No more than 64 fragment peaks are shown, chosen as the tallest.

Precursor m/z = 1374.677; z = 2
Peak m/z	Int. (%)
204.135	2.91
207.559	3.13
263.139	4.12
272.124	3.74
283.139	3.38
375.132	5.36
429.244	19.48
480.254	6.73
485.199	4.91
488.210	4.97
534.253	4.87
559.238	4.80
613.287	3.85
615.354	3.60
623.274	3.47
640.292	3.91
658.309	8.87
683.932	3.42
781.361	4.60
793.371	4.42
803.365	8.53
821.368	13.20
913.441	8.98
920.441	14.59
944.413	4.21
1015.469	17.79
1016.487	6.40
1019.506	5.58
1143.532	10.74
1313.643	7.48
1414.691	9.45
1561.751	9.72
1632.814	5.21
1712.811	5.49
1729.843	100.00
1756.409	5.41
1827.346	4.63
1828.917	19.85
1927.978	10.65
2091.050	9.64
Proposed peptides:
* VADTN[Deamidated]GVYVVPAFTGLGAPHWDAYAR | very likely, 85%
Theoretical neutral mass: 2747.3344 Da | Matched intensity: 76% | Bonds covered: 13 of 25 | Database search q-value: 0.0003 | Measured neutral mass: 2747.339 Da | Order not shown by the fragments: V1-G6, G15-L16, G17-A18, P19-H20, W21-D22, A23-R26
Annotated peaks: 480.254: y_4, 781.361: y_6, 1015.469: y_8, 1143.532: y_10, 1313.643: y_12, 1414.691: y_13, 1561.751: y_14, 1632.814: y_15, 1729.843: y_16, 1828.917: y_17, 1927.978: y_18, 2091.050: y_19, 559.238: b_6, 658.309: b_7, 821.368: b_8, 920.441: b_9, 1019.506: b_10, 1712.811: y_16-NH3, 640.292: b_7-H2O, 803.365: b_8-H2O, 793.371: a_8, 263.139: internal VY, 272.124: internal N[Deamidated]GV

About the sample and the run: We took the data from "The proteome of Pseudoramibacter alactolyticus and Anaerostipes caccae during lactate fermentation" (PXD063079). Organisms in this study: Anaerostipes caccae and Pseudoramibacter alactolyticus. Experimental condition: material: cells; time: mid-exponential phase. Enzyme used for proteolysis: trypsin. Precursors were fragmented using HCD; instrument: Q Exactive.